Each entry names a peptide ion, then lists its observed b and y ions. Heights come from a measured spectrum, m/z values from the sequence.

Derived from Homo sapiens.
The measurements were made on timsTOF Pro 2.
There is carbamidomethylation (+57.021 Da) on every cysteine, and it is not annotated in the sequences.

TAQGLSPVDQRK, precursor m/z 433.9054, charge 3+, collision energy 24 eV
371.714 91 y6 2+
415.230 59 y7 2+
431.272 34 y3
471.772 57 y8 2+
500.283 100 y9 2+
546.299 71 y4
564.312 48 y10 2+
599.831 59 y11 2+
645.368 61 y5
655.341 5 b7
742.421 59 y6
829.453 64 y7
942.537 64 y8
999.558 23 y9

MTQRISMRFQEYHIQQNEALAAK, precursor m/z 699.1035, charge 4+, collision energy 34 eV
361.154 58 b3
422.730 88 y8 2+
473.308 39 y5
486.759 51 y9 2+
543.301 51 y10 2+
602.351 73 y6
611.831 90 y11 2+
693.362 58 y12 2+
704.845 38 b11 2+
716.394 45 y7
786.377 76 b12 2+
844.452 65 y8
854.906 100 b13 2+
911.448 93 b14 2+
972.511 50 y9
973.498 60 y16 2+
975.477 44 b15 2+
1039.018 48 y17 2+
1039.507 49 b16 2+
1082.534 40 y18 2+
1085.595 38 y10
1196.568 41 b19 2+

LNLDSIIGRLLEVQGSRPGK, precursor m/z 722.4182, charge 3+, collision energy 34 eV
228.134 45 b2
301.174 12 y6 2+
301.187 20 y3
341.218 30 b3
365.204 11 y7 2+
414.738 35 y8 2+
456.245 14 b4
457.288 8 y4
479.259 11 y9 2+
491.788 19 b9 2+
535.801 10 y10 2+
543.277 36 b5
544.320 21 y5
548.330 18 b10 2+
601.342 28 y6
604.872 12 b11 2+
656.361 22 b6
669.393 28 b12 2+
670.394 15 y12 2+
698.905 54 y13 2+
718.927 24 b13 2+
729.400 82 y7
755.447 75 y14 2+
769.445 18 b7
782.956 10 b14 2+
811.467 9 b15 2+
811.989 32 y15 2+
826.467 7 b8
828.469 47 y8
855.505 66 y16 2+
913.018 100 y17 2+
933.034 18 b17 2+
957.511 27 y9
969.560 90 y18 2+
982.568 13 b9
1026.582 54 y19 2+
1070.595 14 y10
1095.652 7 b10
1183.679 5 y11
1208.736 8 b11
1337.779 12 b12
1339.781 13 y12
1436.847 8 b13

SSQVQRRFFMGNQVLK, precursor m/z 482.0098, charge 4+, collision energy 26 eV
260.197 28 y2
359.265 24 y3
421.733 73 b7 2+
487.324 63 y4
662.833 100 b11 2+
686.358 46 b6
719.854 68 b12 2+
783.883 50 b13 2+
833.418 51 b14 2+

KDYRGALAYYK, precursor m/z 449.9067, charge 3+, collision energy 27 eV
310.176 100 y2
346.180 67 b6 2+
473.239 56 y3
620.315 86 b5
657.361 82 y5
785.419 27 y7
804.436 46 b7
875.473 67 b8
1038.537 50 b9

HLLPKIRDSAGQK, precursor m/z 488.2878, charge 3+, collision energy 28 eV
251.150 34 b2
332.193 42 y3
364.234 30 b3
487.301 41 b8 2+
490.262 25 y5
550.315 72 y10 2+
566.335 43 b10 2+
594.846 71 b11 2+
605.289 13 y6
606.857 100 y11 2+
658.875 41 b12 2+
663.399 37 y12 2+
761.390 12 y7
874.474 19 y8
1002.569 12 y9
1099.622 26 y10
1188.685 28 b11

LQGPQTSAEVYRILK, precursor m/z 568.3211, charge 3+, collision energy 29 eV
396.261 100 y6 2+
529.382 51 y4
539.816 42 y9 2+
590.340 41 y10 2+
665.841 54 b12 2+
692.445 55 y5
702.896 66 y12 2+
722.383 5 b13 2+
731.407 50 y13 2+
795.436 45 y14 2+
920.556 32 y7
991.594 35 y8
1078.625 5 y9
1179.673 20 y10

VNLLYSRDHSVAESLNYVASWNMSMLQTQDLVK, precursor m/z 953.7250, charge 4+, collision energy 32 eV
352.203 92 y6 2+
359.265 77 y3
472.774 87 y8 2+
474.292 55 y4
538.294 100 y9 2+
581.810 79 y10 2+
602.351 30 y5
603.350 58 b5
647.331 45 y11 2+
703.398 56 y6
704.352 72 y12 2+
797.392 79 y13 2+
831.457 61 y7
840.908 45 y14 2+
944.541 45 y8
981.489 70 b17 2+
1031.024 57 b18 2+
1066.542 63 b19 2+
1075.582 52 y9
1110.058 97 b20 2+
1162.614 44 y10
1260.119 59 b22 2+
1293.654 35 y11
1325.640 50 b23 2+
1369.156 57 b24 2+
1434.676 55 b25 2+
1605.771 66 b28 2+
1680.808 51 y14

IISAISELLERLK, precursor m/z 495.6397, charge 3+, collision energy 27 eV
260.197 30 y2
385.245 24 b4
386.258 20 y6 2+
416.298 14 y3
450.779 35 y7 2+
494.295 19 y8 2+
545.341 16 y4
550.837 71 y9 2+
586.356 24 y10 2+
629.872 100 y11 2+
658.425 32 y5
686.414 37 y12 2+
714.403 12 b7
771.509 3 y6
900.551 26 y7
987.583 33 y8
1100.667 20 y9
1171.704 11 y10

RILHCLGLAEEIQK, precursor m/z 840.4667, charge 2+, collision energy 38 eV
383.277 95 b3
520.335 100 b4
680.366 38 b5
793.450 15 b6
850.472 50 b7
963.556 93 b8
1000.567 44 y9
1160.598 65 y10
1163.635 27 b10
1292.678 69 b11
1405.762 50 b12